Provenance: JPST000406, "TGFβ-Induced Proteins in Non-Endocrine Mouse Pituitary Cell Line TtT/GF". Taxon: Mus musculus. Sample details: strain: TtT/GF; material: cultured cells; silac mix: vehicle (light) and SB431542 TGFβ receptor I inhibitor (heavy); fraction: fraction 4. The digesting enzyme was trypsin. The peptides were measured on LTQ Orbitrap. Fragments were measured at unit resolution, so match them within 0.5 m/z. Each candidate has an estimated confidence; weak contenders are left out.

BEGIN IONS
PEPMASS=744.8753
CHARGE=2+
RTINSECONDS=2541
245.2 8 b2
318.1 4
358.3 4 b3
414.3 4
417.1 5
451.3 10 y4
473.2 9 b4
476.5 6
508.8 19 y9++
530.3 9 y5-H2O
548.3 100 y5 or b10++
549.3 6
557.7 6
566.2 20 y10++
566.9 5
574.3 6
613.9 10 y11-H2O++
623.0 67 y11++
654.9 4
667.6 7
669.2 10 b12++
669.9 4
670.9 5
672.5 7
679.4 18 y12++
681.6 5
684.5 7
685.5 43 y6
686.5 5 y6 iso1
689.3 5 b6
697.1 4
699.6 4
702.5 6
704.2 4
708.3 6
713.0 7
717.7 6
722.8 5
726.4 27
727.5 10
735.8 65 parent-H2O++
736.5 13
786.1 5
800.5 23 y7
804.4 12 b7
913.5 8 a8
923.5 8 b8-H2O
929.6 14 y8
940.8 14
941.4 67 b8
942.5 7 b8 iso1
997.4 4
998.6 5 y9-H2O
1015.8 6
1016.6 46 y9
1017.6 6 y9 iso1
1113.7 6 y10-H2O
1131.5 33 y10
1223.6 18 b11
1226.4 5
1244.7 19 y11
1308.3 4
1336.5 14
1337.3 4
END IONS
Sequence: MLLDSEDHPGQLK(+6.02) [0.99]
Chemical formula: C57[13C]6H103N17O22S; Calculated monoisotopic mass: 1487.7386 Da; Mass error: -1.7 ppm; Intensity explained: 75%; Cleavages seen: 11 of 12; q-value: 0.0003; From protein: Pyrroline-5-carboxylate reductase 2 (Pycr2, Q922Q4); Position in protein: 216-228; Measured neutral mass: 1487.736 Da